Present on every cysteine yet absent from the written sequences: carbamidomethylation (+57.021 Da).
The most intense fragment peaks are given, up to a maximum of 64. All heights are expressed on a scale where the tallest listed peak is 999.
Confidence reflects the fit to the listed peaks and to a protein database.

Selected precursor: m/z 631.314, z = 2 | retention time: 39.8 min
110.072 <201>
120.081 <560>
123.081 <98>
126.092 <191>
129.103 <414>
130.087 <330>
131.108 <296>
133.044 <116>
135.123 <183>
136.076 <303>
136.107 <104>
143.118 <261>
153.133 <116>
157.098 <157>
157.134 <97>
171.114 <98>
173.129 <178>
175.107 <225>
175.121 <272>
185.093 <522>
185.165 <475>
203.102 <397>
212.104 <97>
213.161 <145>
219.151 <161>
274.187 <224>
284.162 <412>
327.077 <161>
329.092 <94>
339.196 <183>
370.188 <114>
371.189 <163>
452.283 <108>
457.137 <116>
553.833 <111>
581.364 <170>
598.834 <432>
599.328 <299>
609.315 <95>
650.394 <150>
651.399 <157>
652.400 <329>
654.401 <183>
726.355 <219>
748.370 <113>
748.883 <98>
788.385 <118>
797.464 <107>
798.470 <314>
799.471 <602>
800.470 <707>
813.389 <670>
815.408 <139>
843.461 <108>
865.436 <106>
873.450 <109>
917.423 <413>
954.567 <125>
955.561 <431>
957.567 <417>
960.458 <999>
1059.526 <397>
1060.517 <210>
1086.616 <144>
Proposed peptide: TTVFSCNLGEK(+6.02) (99%)
PTMs: a heavy SILAC label on K11
Calculated mass: 1260.6116 Da
Share of listed intensity explained: 32%
Backbone bonds with an ion: 7 of 10
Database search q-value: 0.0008
Residues the ladder does not order: C6-N7, G9-E10
Assignments: Imm-F at 120.081, Imm-C(cam) at 133.044, y1-H2O at 135.123, y1-NH3 at 136.107, y1 at 153.133, a2 at 175.107, b2-H2O at 185.093, b2 at 203.102, b3-H2O at 284.162, y3 at 339.196, y4 at 452.283, y6 at 726.355, y7 at 813.389, y8 at 960.458, y9 at 1059.526

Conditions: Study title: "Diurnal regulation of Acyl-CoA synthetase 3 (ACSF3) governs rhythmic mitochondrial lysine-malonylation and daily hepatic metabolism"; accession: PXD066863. Sample organism: Mus musculus. The study asks how the mitochondrial enzyme ACSF3 drives daily rhythms of protein lysine malonylation and hepatic metabolism. Livers from control shRNA and Acsf3 knockdown mice were collected around the clock, spiked with a common heavy SILAC liver reference, and malonylated peptides were enriched and quantified. Conditions of this sample: material: liver; genotype: Acsf3 knockdown (sh-Acsf3); time: 21 hour; extract: anti-malonyl-lysine antibody enrichment; spike-in: heavy SILAC liver reference mix. The digest was prepared with trypsin. The peptide ions were fragmented by HCD; the mass spectrometer was Orbitrap Exploris 480.